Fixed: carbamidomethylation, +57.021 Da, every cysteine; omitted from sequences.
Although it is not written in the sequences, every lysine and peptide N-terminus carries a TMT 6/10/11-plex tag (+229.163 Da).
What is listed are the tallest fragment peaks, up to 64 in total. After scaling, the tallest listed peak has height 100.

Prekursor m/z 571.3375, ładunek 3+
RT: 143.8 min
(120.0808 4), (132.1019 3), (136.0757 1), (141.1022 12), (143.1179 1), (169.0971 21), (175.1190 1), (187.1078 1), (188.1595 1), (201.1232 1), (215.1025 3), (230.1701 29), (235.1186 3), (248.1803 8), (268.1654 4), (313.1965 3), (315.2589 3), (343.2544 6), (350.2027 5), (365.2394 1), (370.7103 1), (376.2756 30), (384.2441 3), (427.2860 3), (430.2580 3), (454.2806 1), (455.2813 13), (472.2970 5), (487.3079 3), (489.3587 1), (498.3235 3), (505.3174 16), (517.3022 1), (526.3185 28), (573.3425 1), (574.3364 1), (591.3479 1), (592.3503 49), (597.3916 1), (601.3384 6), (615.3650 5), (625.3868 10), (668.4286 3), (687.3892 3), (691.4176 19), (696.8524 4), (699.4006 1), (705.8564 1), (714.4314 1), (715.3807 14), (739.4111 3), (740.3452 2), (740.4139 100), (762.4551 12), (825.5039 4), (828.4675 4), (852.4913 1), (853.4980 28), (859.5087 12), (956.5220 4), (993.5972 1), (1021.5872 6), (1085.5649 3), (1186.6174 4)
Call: PGAAVDLPAVSEK
Confidence: 0.99
Runners-up: none
PTMs: only the fixed ones
Molecular formula: C71[13C]8H132N16[15N]2O23
Calculated mass: 1710.9922 Da
Cleavages seen: 11 of 12
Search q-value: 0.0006
From protein: Pyruvate kinase PKM (PKM, P14618)
Species: Homo sapiens
Neutral mass: 1710.991 Da
Labelled peaks:
(120.0808 4) = n/a, (132.1019 3) = n/a, (136.0757 1) = n/a, (141.1022 12) = int(PA-CO), (143.1179 1) = n/a, (169.0971 21) = int(PA), (175.1190 1) = n/a, (187.1078 1) = int(VS), (188.1595 1) = n/a, (201.1232 1) = n/a, (215.1025 3) = int(VD), (230.1701 29) = whole tag, (235.1186 3) = n/a, (248.1803 8) = n/a, (268.1654 4) = int(PAV), (313.1965 3) = n/a, (315.2589 3) = n/a, (343.2544 6) = n/a, (350.2027 5) = n/a, (365.2394 1) = n/a, (370.7103 1) = n/a, (376.2756 30) = y1, (384.2441 3) = b2, (427.2860 3) = a3, (430.2580 3) = y6 2+, (454.2806 1) = n/a, (455.2813 13) = b3, (472.2970 5) = n/a, (487.3079 3) = y2-H2O, (489.3587 1) = n/a, (498.3235 3) = a4, (505.3174 16) = y2, (517.3022 1) = n/a, (526.3185 28) = b4, (573.3425 1) = n/a, (574.3364 1) = y3-H2O, (591.3479 1) = n/a, (592.3503 49) = y3, (597.3916 1) = a5, (601.3384 6) = n/a, (615.3650 5) = n/a, (625.3868 10) = b5, (668.4286 3) = n/a, (687.3892 3) = n/a, (691.4176 19) = y4, (696.8524 4) = n/a, (699.4006 1) = n/a, (705.8564 1) = n/a, (714.4314 1) = n/a, (715.3807 14) = n/a, (739.4111 3) = n/a, (740.3452 2) = n/a, (740.4139 100) = b6, (762.4551 12) = y5, (825.5039 4) = a7, (828.4675 4) = n/a, (852.4913 1) = n/a, (853.4980 28) = b7, (859.5087 12) = y6, (956.5220 4) = n/a, (993.5972 1) = a9, (1021.5872 6) = b9, (1085.5649 3) = n/a, (1186.6174 4) = n/a

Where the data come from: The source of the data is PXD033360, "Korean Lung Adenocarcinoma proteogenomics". Organism: Homo sapiens. Sample details: material: lung tissue; clinical group: never-smoker lung adenocarcinoma without EGFR or ALK alteration; extract: tryptic peptides, high-pH reversed-phase fraction, global proteome; fraction: 15. Digestion protease: trypsin. Fragmentation: HCD; instrument: Q Exactive.